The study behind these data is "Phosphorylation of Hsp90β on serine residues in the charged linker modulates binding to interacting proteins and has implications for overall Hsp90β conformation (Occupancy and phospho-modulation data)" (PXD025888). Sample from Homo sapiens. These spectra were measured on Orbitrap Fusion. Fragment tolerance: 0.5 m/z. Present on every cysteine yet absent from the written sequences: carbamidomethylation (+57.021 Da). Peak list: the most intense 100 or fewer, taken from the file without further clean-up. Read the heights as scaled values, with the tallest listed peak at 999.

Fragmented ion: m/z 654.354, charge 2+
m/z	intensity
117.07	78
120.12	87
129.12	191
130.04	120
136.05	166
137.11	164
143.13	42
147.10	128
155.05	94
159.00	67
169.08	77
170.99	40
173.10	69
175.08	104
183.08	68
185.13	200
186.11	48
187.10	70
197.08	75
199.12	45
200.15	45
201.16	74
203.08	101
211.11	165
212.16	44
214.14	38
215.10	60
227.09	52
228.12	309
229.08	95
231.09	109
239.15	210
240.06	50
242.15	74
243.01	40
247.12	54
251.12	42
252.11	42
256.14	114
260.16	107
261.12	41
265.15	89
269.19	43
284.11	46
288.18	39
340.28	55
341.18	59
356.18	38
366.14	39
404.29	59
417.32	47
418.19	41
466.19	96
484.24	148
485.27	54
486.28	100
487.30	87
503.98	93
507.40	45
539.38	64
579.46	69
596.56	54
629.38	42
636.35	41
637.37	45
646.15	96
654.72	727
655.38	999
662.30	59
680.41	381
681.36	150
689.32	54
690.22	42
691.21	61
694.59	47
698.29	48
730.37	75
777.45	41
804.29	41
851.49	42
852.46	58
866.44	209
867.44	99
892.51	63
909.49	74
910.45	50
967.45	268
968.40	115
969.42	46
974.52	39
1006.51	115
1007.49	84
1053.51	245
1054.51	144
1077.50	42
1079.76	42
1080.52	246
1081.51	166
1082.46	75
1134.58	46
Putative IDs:
- VQLTGEPVPMAR(+10) (99%)
PTMs: a heavy SILAC label on R12
Monoisotopic mass: 1306.6943 Da
Matched intensity: 29%
Bond coverage: 7 of 11
Source protein: Poliovirus receptor (PVR, P15151)
Protein positions: 154-165
Taxon: Homo sapiens
Order not shown by the fragments: V1-Q2, G5-E6, P7-V8, P9-M10
Peak labels: 185.13: y1 | 256.14: y2 | 484.24: y4 | 680.41: y6 | 866.44: y8 | 967.45: y9 | 1080.52: y10 | 228.12: b2 | 341.18: b3 | 239.15: y2-NH3 | 466.19: y4-H2O | 211.11: b2-NH3 | 485.27: y4 isotope | 681.36: y6 isotope | 867.44: y8 isotope | 968.40: y9 isotope | 1081.51: y10 isotope